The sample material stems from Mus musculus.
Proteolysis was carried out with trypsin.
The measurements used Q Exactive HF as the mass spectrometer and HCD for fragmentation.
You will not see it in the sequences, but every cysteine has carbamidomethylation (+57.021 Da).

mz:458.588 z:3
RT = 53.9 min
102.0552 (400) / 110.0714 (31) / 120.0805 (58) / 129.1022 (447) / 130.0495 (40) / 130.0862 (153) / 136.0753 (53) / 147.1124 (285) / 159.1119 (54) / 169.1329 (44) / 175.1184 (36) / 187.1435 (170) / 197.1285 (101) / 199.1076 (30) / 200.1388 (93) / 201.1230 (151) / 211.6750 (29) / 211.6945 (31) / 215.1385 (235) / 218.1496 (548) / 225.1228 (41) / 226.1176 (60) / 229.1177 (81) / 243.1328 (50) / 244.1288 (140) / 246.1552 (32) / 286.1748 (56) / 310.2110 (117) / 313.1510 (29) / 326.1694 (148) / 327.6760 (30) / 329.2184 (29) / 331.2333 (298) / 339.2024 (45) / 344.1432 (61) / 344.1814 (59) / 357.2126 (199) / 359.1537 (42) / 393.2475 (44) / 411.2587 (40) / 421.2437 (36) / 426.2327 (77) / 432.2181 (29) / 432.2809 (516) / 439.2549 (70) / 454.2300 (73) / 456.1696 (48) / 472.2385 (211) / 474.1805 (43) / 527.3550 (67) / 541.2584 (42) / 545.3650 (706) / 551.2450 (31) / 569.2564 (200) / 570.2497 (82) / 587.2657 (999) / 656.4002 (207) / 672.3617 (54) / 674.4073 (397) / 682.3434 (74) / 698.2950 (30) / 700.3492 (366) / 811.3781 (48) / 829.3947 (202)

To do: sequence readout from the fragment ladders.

Precursor m/z = 458.588, charge = 3+, neutral mass = 1372.742 Da.

y series (read from the C-terminus; start 19.018, water plus a proton):
y1 147.1124: +128.0946 = K
y2 218.1496: +71.0372 = A
y3 331.2333: +113.0837 = L/I
y4 432.2809: +101.0476 = T
y5 545.3650: +113.0841 = L/I
y6 674.4073: +129.0423 = E
Gap from the last y ion to MH+: 699.34 = a gap, not read here

The b ladder begins at 1.007 (a proton) and is read from the N-terminus:
b2 244.1288: +243.1215 = a gap that could be D + K, or R + S
b3 357.2126: +113.0838 = L/I
b4 472.2385: +115.0259 = D
b5 587.2657: +115.0272 = D
b6 700.3492: +113.0835 = L/I
b7 829.3947: +129.0455 = E

These singly charged ions give only part of the sequence: <243.1215>LDDLELTLAK. Read L as L or I.

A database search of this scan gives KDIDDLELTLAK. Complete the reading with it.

KD accounts for the 243.1215 gap (calc. 243.122).
Its calculated mass is 1372.745 Da, and the precursor gives 1372.742.

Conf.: 99%
What each peak is: 102.0552 imm. E, 129.1022 y1-H2O, 130.0862 y1-NH3, 147.1124 y1, 187.1435 internal LT-CO, 197.1285 internal LT-H2O, 200.1388 y2-H2O, 201.1230 y2-NH3, 215.1385 internal LT, 218.1496 y2, 225.1228 internal LE-H2O, 226.1176 b2-H2O, 229.1177 internal DI, 243.1328 internal LE, 244.1288 b2, 286.1748 internal TLA, 326.1694 internal ELT-H2O, 329.2184 a3, 331.2333 y3, 339.2024 b3-H2O, 344.1432 internal DID, 344.1814 internal ELT, 357.2126 b3, 432.2809 y4, 454.2300 b4-H2O, 472.2385 b4, 527.3550 y5-H2O, 545.3650 y5, 569.2564 b5-H2O, 587.2657 b5, 656.4002 y6-H2O, 674.4073 y6, 682.3434 b6-H2O, 700.3492 b6, 811.3781 b7-H2O, 829.3947 b7